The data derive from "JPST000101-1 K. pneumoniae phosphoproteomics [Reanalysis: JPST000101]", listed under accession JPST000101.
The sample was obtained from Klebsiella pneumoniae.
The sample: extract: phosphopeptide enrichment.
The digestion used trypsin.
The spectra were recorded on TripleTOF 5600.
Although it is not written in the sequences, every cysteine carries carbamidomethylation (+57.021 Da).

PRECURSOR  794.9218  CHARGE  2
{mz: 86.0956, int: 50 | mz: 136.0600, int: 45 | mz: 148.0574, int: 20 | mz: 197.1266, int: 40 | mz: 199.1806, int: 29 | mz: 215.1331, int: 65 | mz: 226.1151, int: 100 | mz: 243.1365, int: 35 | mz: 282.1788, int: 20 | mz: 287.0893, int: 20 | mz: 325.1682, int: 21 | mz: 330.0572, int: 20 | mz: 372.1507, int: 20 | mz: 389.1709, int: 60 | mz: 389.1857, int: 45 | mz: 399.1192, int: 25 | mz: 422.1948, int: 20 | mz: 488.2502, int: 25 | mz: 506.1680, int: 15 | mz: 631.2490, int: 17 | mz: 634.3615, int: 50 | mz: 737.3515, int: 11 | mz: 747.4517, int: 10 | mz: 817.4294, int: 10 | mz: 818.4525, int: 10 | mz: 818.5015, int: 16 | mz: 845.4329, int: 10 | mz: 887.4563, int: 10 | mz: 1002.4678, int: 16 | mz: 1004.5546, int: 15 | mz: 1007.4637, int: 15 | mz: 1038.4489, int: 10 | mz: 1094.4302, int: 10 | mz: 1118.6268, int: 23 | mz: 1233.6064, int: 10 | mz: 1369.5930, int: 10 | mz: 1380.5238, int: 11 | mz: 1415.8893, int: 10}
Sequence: ELIDNGEALPQYVK
Match probability: 90%
Also possible: none
Molecular formula: C71H113N17O24
Explained intensity: 18%
Bonds covered: 5 of 13
Observed mass: 1587.829 Da
Order not fixed by the main ion series: E1-L2, D4-N5, G6-A8, P10-K14
Identified fragments: 86.0956 immonium L/I | 243.1365 b_2 | 634.3615 y_5 | 747.4517 y_6 | 1004.5546 y_9 | 1233.6064 y_11